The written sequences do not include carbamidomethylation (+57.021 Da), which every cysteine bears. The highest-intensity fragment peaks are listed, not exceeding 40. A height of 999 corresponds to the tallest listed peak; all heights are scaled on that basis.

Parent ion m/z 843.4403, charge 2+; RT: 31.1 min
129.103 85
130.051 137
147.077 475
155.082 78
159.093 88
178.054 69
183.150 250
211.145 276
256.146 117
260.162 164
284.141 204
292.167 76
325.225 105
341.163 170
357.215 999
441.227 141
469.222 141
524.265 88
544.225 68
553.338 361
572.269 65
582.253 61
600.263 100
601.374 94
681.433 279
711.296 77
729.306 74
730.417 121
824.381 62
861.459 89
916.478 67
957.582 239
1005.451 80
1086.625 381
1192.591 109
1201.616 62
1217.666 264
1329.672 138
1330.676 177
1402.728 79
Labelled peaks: 147.077 y(1) +Q, 260.162 y(2) +L, 357.215 y(3) +P, 553.338 y(5) +PV, 681.433 y(6) +K, 957.582 y(8) +LY, 1086.625 y(9) +E, 1217.666 y(10) +M, 469.222 b(5), 600.263 b(6) +M, 729.306 b(7) +E, 1005.451 b(9) +LY, 1329.672 b(12) +KPV, 130.051 y(1)-NH3, 582.253 b(6)-H2O, 711.296 b(7)-H2O, 824.381 b(8)-H2O, 441.227 a(5), 572.269 a(6), 155.082 int GP, 183.150 int PL-CO, 211.145 int PL, 256.146 int PW-CO, 284.141 int PW, 292.167 int YK, 325.225 int KPV, 341.163 int GPW, 544.225 int PWME, 159.093 immonium W, 1330.676 b(12) isotope
Ranked matches: {"GAGPWMELYKPVPLQ": "99%"}
Mods: none
Molecular formula: C80H120N18O20S
Theoretical neutral mass: 1684.8647 Da
Error: +0.8 ppm
Bonds covered: 8 of 14
From protein: Putative hydroxylamine oxidoreductase hao (hao, Q1Q5N7)
Species: Kuenenia stuttgartiensis
Observed mass: 1684.866 Da
Specificity: one end was not made by the enzyme

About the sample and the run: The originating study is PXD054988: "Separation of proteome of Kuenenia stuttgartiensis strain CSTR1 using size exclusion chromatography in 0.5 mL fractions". Derived from Candidatus Kuenenia stuttgartensis. Experimental condition: run type: fraction series; strain: CSTR1; material: cell extract; extract: size exclusion fraction F3 (0.5 mL); fraction: F3. Proteins were cut into peptides with trypsin. The fragmentation method was HCD, and the measurements were made on Orbitrap Fusion.